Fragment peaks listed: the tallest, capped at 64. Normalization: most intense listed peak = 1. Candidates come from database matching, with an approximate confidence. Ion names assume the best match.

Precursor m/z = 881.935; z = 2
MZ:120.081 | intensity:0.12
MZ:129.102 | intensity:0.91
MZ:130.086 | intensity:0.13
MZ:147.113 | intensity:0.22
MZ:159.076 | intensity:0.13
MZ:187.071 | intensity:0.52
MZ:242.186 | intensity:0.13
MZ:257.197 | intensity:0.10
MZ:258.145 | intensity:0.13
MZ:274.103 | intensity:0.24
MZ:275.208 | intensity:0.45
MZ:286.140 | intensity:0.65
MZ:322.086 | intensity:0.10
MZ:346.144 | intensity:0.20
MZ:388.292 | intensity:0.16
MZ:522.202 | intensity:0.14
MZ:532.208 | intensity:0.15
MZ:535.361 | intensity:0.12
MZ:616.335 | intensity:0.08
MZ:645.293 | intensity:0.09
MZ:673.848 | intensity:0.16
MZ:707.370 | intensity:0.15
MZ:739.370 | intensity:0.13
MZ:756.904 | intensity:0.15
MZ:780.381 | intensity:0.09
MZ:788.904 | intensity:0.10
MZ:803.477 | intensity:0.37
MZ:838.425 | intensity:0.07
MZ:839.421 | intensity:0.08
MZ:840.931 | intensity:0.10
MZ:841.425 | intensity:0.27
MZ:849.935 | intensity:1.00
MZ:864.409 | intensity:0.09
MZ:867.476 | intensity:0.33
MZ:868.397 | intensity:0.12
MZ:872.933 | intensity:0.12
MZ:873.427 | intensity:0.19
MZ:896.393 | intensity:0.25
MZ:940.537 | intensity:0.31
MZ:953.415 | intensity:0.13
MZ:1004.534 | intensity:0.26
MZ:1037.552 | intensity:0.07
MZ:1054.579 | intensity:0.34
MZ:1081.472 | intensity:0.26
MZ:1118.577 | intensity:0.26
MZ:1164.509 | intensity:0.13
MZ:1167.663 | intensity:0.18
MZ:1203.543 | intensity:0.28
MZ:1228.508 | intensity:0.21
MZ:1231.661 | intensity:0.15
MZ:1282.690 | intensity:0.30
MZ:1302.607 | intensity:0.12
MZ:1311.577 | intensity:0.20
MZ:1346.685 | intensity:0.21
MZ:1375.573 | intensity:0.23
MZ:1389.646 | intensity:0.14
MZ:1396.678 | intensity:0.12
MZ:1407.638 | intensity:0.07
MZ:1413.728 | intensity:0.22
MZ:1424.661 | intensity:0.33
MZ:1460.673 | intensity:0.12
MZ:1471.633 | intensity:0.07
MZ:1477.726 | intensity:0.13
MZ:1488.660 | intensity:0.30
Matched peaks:
ion	m/z
y(1)+ +K	147.113
y(2)+ +K	275.208
y(3)+ +L	388.292
y(4)+ +F	535.361
y(7)+ +GQM[Oxidation]	867.476
y(8)+ +H	1004.534
y(9)+ +N	1118.577
y(10)+ +L	1231.661
y(10)++	616.335
y(11)+ +D	1346.685
y(11)++	673.848
y(12)+ +M	1477.726
y(12)++	739.370
y(13)++ +V	788.904
b(2)+ +GE	187.071
b(3)+ +V	286.140
b(5)+ +MD	532.208
b(6)+ +L	645.293
b(8)+ +NH	896.393
b(9)+ +G	953.415
b(10)+ +Q	1081.472
b(11)+ +M[Oxidation]	1228.508
b(12)+ +F	1375.573
b(13)+ +L	1488.660
y(1)-H2O+	129.102
y(1)-NH3+	130.086
y(2)-H2O+	257.197
y(7)-CH4SO+	803.477
y(8)-CH4SO+	940.537
y(9)-CH4SO+	1054.579
y(10)-CH4SO+	1167.663
y(11)-CH4SO+	1282.690
y(12)-CH4SO+	1413.728
y(12)-CH4SO++	707.370
y(13)-CH4SO++	756.904
b(11)-CH4SO+	1164.509
b(12)-CH4SO+	1311.577
b(13)-CH4SO+	1424.661
b(13)-NH3+	1471.633
a(2)+	159.076
a(3)+	258.145
a(8)+	868.397
a(13)+	1460.673
p-CH4SO++	849.935
p-H2O++	872.933
p-NH3++	873.427
internal LK	242.186
internal VMD	346.144
imm F	120.081
Possible identities:
  GEVMDLNHGQM[Oxidation]FLKK (99%)
Mods: oxidation on M11 | Molecular formula: C76H123N21O23S2 | Matched intensity: 86% | Observed mass: 1761.855 Da

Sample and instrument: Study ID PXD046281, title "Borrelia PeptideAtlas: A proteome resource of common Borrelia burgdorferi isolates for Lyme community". Organism(s): Borreliella burgdorferi. Sample details: run type: fraction series; strain: B31-5A4; extract: total proteome, high pH reversed-phase fractionation; fraction: fraction 6.